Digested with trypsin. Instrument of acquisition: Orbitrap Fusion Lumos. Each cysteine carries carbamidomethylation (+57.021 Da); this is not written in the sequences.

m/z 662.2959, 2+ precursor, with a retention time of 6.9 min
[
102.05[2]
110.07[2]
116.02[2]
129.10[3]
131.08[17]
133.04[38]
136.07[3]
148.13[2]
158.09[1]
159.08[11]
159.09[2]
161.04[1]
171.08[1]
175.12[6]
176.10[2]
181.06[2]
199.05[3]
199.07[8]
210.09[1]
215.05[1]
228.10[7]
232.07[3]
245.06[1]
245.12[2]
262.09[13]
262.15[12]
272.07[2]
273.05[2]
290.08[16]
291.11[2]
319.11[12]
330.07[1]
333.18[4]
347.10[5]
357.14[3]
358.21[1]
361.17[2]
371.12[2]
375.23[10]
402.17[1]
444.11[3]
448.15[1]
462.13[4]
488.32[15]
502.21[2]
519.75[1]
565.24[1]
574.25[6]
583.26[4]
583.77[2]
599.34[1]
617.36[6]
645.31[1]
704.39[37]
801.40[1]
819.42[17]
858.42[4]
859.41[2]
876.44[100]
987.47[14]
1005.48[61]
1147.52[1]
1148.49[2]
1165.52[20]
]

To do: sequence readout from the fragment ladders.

Precursor m/z 662.2959 at 2+ works out to 1322.577 Da neutral mass.

We read the y series from the C-terminus, starting from water plus a proton (19.018):
y1 175.12: +156.10 = R
y2 262.15: +87.03 = S
y3 375.23: +113.08 = L/I
y4 488.32: +113.09 = L/I
y5 617.36: +129.04 = E
y6 704.39: +87.03 = S
y7 819.42: +115.03 = D
y8 876.44: +57.02 = G
y9 1005.48: +129.04 = E
y10 1165.52: +160.04 = C(+57.02)
From the last y ion to the whole peptide (MH+): 158.06 = a gap that could be A + S, or G + T

b-ion ladder, read starting at the N-terminus, from a single proton (1.007):
b2 159.08: +158.07 = a gap that could be A + S, or G + T
b3 319.11: +160.03 = C(+57.02)
b4 448.15: +129.04 = E

Result: (158.07 Da)CEGDSELLSR, incomplete where a mass is shown. Mass does not tell L from I, so L stands for either.

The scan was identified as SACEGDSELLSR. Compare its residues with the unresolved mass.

Gap 158.07 -> SA (158.069)
Peptide mass: 1322.577 Da (calculated).

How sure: 0.99
Explained peaks: y1 (175.12), y2 (262.15), y3 (375.23), y4 (488.32), y5 (617.36), y6 (704.39), y7 (819.42), y8 (876.44), y9 (1005.48), y10 (1165.52), y10^2+ (583.26), b2 (159.08), b3 (319.11), b4 (448.15), y1-NH3 (158.09), y2-NH3 (245.12), y3-NH3 (358.21), y5-H2O (599.34), y8-H2O (858.42), y8-NH3 (859.41), y9-H2O (987.47), y10-NH3 (1148.49), y10-H2O^2+ (574.25), a2 (131.08), a3 (291.11), internal AC (232.07), internal CE-CO (262.09), internal CE-H2O (272.07), internal CE (290.08), internal CEG (347.10), internal CEGD (462.13), E immonium (102.05), C(cam) immonium (133.04)